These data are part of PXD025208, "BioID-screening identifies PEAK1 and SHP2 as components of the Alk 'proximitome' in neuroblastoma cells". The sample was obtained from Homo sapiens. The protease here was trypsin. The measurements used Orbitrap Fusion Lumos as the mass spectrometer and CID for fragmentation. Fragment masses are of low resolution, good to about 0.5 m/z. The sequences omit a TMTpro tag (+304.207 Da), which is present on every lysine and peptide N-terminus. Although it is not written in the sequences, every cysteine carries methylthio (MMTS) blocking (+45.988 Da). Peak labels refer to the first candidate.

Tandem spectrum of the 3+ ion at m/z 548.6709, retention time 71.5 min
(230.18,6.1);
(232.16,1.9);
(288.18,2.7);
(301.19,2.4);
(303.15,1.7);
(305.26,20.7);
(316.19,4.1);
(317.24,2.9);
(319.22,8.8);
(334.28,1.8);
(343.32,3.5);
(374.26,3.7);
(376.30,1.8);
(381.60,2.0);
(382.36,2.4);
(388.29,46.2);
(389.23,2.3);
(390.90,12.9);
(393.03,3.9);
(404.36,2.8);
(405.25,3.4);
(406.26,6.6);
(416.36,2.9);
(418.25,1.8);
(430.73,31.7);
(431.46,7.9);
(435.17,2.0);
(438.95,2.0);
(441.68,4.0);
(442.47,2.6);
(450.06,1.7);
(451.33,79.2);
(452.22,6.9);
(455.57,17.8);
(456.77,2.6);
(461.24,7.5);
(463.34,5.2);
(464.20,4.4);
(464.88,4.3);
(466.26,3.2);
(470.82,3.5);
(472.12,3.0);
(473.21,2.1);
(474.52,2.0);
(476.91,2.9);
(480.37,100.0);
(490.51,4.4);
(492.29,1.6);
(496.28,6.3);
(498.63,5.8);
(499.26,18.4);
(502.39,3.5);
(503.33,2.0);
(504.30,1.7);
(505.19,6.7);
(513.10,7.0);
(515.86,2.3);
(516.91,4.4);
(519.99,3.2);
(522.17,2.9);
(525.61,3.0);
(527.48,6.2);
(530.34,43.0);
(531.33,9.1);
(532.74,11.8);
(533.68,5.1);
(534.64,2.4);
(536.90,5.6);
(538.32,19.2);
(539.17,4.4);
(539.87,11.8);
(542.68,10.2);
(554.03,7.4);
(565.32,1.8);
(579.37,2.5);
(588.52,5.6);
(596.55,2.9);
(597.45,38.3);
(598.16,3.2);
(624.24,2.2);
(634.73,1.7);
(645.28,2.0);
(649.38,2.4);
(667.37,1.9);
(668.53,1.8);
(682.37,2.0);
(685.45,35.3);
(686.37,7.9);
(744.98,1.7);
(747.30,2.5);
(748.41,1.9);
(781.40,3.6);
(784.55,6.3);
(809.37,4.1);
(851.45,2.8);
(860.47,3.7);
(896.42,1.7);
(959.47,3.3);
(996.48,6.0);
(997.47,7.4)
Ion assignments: 406.26: b1; 430.73: b5++; 451.33: y1; 452.22: y1 13C; 480.37: b6++; 538.32: y2; 539.17: y2 13C; 542.68: precursor-H2O+++; 597.45: b8++; 685.45: y3; 686.37: y3 13C; 784.55: y4; 860.47: b5
Sequences that fit:
1. TVQNLVFSK - 0.99
Modifications: only the fixed ones; Formula: C63[13C]14H128N14[15N]4O20; Calculated monoisotopic mass: 1642.9903 Da; Intensity explained: 43%; Bonds covered: 5 of 8; Protein: Biotin--protein ligase (HLCS, P50747); Organism: Homo sapiens; Order not shown by the fragments: V2-L5